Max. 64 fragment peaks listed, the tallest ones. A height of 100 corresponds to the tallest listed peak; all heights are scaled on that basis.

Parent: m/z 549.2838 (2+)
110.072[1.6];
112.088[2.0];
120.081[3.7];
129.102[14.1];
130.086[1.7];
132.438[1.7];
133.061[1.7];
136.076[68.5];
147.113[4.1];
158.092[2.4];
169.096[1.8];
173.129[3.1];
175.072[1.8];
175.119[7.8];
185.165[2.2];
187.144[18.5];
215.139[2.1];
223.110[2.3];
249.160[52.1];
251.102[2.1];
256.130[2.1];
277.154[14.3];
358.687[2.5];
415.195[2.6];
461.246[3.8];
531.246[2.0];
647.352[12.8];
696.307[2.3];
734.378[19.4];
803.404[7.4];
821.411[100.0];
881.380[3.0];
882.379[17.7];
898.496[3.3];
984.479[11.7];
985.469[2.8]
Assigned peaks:
m/z 112.09: Imm-R-NH3
m/z 136.08: Imm-Y
m/z 158.09: y1-NH3
m/z 175.07: SS internal
m/z 175.12: y1
m/z 223.11: YS-CO internal
m/z 249.16: a2
m/z 251.10: YS internal
m/z 277.15: b2
m/z 358.69: y7-H2O^2+
m/z 461.25: y4
m/z 531.25: y5-NH3
m/z 647.35: y6
m/z 734.38: y7
m/z 803.40: y8-H2O
m/z 821.41: y8
m/z 984.48: y9
Suggested sequence: LYSSVSAQSR
Estimated confidence: very high
Close rivals: none in contention
Theoretical neutral mass: 1096.5513 Da
Mass error: +1.6 ppm
Matched intensity: 78%
Backbone bonds with an ion: 6 of 9
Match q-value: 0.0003
Source protein: Chloride channel protein (A0A3Q7EPM6)
Observed mass: 1096.553 Da
Order taken from the database: V5-S6, A7-S9

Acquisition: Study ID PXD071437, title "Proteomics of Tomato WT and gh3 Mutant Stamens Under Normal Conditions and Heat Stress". Source organism: Solanum lycopersicum. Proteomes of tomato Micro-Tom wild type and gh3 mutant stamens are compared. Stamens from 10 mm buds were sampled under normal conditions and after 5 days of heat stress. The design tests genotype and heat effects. Proteins were subjected to digestion with trypsin. The mass spectrometer was Q Exactive.